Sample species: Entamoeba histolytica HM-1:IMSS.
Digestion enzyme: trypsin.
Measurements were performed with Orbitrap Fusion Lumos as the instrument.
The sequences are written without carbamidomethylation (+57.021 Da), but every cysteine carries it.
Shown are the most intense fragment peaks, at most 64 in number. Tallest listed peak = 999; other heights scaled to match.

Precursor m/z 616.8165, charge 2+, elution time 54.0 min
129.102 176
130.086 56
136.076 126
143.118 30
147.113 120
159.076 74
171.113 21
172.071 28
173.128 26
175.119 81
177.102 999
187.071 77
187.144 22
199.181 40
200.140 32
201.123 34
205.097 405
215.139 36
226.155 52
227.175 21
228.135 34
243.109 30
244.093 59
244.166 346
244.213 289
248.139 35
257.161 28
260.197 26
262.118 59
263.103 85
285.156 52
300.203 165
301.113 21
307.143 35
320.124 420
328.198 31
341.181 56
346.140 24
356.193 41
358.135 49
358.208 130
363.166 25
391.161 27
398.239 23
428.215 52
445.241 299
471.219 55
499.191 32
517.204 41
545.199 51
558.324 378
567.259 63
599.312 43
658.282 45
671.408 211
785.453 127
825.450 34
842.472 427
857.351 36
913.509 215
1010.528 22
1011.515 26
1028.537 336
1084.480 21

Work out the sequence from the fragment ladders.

Neutral mass 1231.618 Da (precursor m/z 616.8165, 2+).

The y series is read from the C-terminus and starts from water plus a proton (19.018):
y1 147.113: +128.095 = K
y2 244.166: +97.053 = P
y3 358.208: +114.042 = N
y4 445.241: +87.033 = S
y5 558.324: +113.083 = L/I
y6 671.408: +113.084 = L/I
y7 785.453: +114.045 = N
y8 842.472: +57.019 = G
y9 913.509: +71.037 = A
y10 1028.537: +115.028 = D
Subtracting the last y ion from MH+: 204.09 = tentatively F + G, order unknown

The b series is read from the N-terminus and starts from a proton (1.007):
b2 205.097: +204.090 = tentatively F + G, order unknown
b3 320.124: +115.027 = D
b4 391.161: +71.037 = A

These steps get as far as <204.090>DAGNLLSNPK, leaving the gaps open. Read L as L or I.

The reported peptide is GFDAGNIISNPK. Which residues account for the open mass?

GF accounts for the 204.090 gap (calc. 204.090).
Calculated mass 1231.620 Da; observed 1231.618 Da.

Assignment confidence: almost certain, 99%
Explained peaks: 129.102 y1-H2O, 130.086 y1-NH3, 147.113 y1, 159.076 internal DA-CO, 172.071 internal GN, 173.128 internal IS-CO, 177.102 a2, 187.071 internal DA, 199.181 internal II-CO, 200.140 internal NI-CO, 201.123 internal IS, 205.097 b2, 226.155 y2-H2O, 227.175 internal II, 228.135 internal NI, 243.109 internal AGN, 244.093 internal DAG, 244.166 y2, 263.103 internal FD, 285.156 internal GNI, 320.124 b3, 341.181 y3-NH3, 356.193 internal AGNI, 358.135 internal DAGN, 358.208 y3, 363.166 a4, 391.161 b4, 398.239 internal GNII, 428.215 y4-NH3, 445.241 y4, 545.199 b6-NH3, 558.324 y5, 658.282 b7-NH3, 671.408 y6, 785.453 y7, 825.450 y8-NH3, 842.472 y8, 913.509 y9, 1010.528 y10-H2O, 1011.515 y10-NH3, 1028.537 y10